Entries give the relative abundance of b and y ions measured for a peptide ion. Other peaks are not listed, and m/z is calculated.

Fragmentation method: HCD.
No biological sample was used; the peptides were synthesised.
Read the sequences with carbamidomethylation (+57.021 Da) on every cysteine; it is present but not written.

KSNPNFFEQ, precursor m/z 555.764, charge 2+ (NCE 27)
147.076 [100] y1
271.140 [5] b5²⁺
276.119 [24] y2
330.177 [16] b3
423.187 [17] y3
541.273 [23] b5
688.341 [62] b6
781.352 [12] y6
835.410 [48] b7
964.452 [82] b8

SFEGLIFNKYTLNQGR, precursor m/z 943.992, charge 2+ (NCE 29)
175.119 [31] y1
235.108 [19] b2
421.172 [23] b4
474.242 [15] y4
534.256 [38] b5
620.825 [12] y10²⁺
647.340 [19] b6
688.374 [38] y6
762.420 [35] y13²⁺
826.941 [23] y14²⁺
851.437 [62] y7
900.476 [12] y15²⁺
979.532 [19] y8
1093.575 [54] y9
1240.643 [100] y10
1353.727 [46] y11

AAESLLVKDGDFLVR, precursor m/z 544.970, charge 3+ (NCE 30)
143.081 [33] b2
175.119 [6] y1
272.124 [6] b3
274.187 [4] y2
325.187 [2] y5²⁺
359.156 [3] b4
387.271 [6] y3
472.240 [2] b5
475.259 [27] y8²⁺
524.793 [27] y9²⁺
534.340 [15] y4
581.335 [36] y10²⁺
585.324 [1] b6
637.877 [23] y11²⁺
649.367 [2] y5
681.393 [62] y12²⁺
706.388 [12] y6
745.914 [100] y13²⁺
781.433 [39] y14²⁺
821.415 [29] y7
949.510 [30] y8
1048.579 [15] y9
1161.663 [4] y10

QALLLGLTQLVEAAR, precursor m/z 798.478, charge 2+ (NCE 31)
175.119 [5] y1
200.103 [19] b2
246.156 [2] y2
313.187 [50] b3
317.193 [8] y3
426.271 [19] b4
446.236 [9] y4
539.355 [3] b5
545.304 [7] y5
596.377 [3] b6
658.388 [8] y6
786.447 [10] y7
887.495 [31] y8
1000.579 [14] y9
1057.600 [100] y10
1170.684 [51] y11
1283.768 [22] y12
1396.852 [9] y13
1467.889 [1] y14

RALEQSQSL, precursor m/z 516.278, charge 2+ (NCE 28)
132.102 [24] y1
219.134 [70] y2
228.146 [3] b2
299.669 [12] b5²⁺
341.230 [13] b3
343.185 [11] b6²⁺
347.193 [3] y3
407.214 [3] b7²⁺
434.225 [3] y4
450.730 [33] b8²⁺
470.272 [26] b4
562.283 [1] y5
598.331 [55] b5
685.363 [37] b6
813.421 [100] b7
900.453 [29] b8

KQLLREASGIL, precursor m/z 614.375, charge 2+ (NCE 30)
132.102 [23] y1
245.186 [11] y2
257.161 [8] b2
370.245 [6] b3
389.239 [2] y4
420.259 [5] b7²⁺
463.775 [10] b8²⁺
492.285 [66] b9²⁺
548.827 [100] b10²⁺
639.430 [4] b5
745.420 [9] y7
768.473 [3] b6
839.510 [7] b7
858.504 [17] y8
926.542 [4] b8
971.588 [44] y9
983.563 [44] b9
1096.647 [14] b10
1099.647 [33] y10

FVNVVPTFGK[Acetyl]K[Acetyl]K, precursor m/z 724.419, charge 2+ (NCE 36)
147.113 [4] y1
247.144 [34] b2
317.218 [20] y2
361.187 [75] b3
460.255 [21] b4
487.324 [8] y3
544.345 [22] y4
559.324 [2] b5
691.414 [16] y5
792.461 [10] y6
889.514 [100] y7
988.583 [17] y8
1087.651 [2] y9
1201.694 [2] y10

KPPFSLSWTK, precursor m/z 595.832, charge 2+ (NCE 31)
147.113 [8] y1
226.155 [12] b2
248.160 [7] y2
434.240 [2] y3
483.258 [14] y8²⁺
521.272 [4] y4
522.779 [4] b9²⁺
531.785 [100] y9²⁺
634.356 [2] y5
721.388 [6] y6
757.424 [2] b7
868.456 [6] y7
943.504 [3] b8
965.509 [55] y8
1044.551 [4] b9
1062.562 [21] y9

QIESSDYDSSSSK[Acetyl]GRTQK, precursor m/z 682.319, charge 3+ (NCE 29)
147.113 [11] y1
242.150 [23] b2
275.171 [2] y2
371.193 [10] b3
376.219 [2] y3
423.743 [2] y7²⁺
467.259 [7] y8²⁺
510.775 [5] y9²⁺
554.291 [33] y10²⁺
589.342 [14] y5
611.805 [29] y11²⁺
693.336 [44] y12²⁺
750.850 [37] y13²⁺
759.447 [8] y6
794.366 [59] y14²⁺
837.882 [100] y15²⁺
902.403 [94] y16²⁺
933.511 [11] y8
958.945 [8] y17²⁺
1020.543 [10] y9
1107.575 [11] y10
1222.602 [6] y11

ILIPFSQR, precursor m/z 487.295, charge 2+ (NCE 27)
175.119 [2] y1
227.175 [57] b2
317.669 [20] y5²⁺
340.259 [5] b3
374.211 [11] y6²⁺
390.210 [2] y3
537.278 [3] y4
634.331 [100] y5
747.415 [26] y6
860.499 [4] y7

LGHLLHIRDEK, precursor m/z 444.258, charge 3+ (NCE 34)
147.113 [24] y1
171.113 [8] b2
276.155 [38] y2
308.172 [100] b3
336.203 [2] b6²⁺
399.217 [45] y6²⁺
421.256 [21] b4
455.759 [22] y7²⁺
470.796 [4] b8²⁺
512.301 [37] y8²⁺
528.309 [15] b9²⁺
534.340 [6] b5
547.283 [18] y4
580.830 [13] y9²⁺
592.830 [1] b10²⁺
609.341 [38] y10²⁺
660.367 [41] y5
671.399 [6] b6
797.426 [53] y6
910.510 [40] y7
1023.595 [30] y8

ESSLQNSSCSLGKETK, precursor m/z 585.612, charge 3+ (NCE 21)
217.082 [4] b2
248.160 [3] y2
281.663 [1] y5²⁺
417.198 [1] b4
461.737 [1] y8²⁺
505.253 [7] y9²⁺
545.257 [1] b5
548.769 [21] y10²⁺
605.790 [100] y11²⁺
669.820 [88] y12²⁺
726.362 [10] y13²⁺
769.878 [23] y14²⁺
813.394 [4] y15²⁺